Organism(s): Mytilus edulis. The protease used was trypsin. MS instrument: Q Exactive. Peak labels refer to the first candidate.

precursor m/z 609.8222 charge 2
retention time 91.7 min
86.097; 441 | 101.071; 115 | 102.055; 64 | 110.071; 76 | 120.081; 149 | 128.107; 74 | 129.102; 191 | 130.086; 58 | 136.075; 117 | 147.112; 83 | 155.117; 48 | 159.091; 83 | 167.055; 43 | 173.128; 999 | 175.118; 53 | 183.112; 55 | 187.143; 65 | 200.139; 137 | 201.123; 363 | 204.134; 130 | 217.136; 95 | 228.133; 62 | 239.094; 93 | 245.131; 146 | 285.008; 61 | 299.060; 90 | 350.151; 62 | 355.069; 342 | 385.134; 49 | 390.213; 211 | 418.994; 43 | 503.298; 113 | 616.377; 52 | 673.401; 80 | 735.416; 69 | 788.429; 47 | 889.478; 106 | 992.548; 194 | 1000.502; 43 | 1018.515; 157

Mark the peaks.
147.112 y1, 204.134 y2, 390.213 y3, 503.298 y4, 616.377 y5, 673.401 y6, 788.429 y7, 889.478 y8, 1018.515 y9, 201.123 b2, 129.102 y1-H2O, 130.086 y1-NH3, 1000.502 y9-H2O, 183.112 b2-H2O, 173.128 a2, 86.097 imm. L/I, 102.055 imm. E, 159.091 imm. W

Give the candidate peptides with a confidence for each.
1) TVETDGLLWGK 0.99

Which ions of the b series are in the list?
b2.

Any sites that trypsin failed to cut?
No.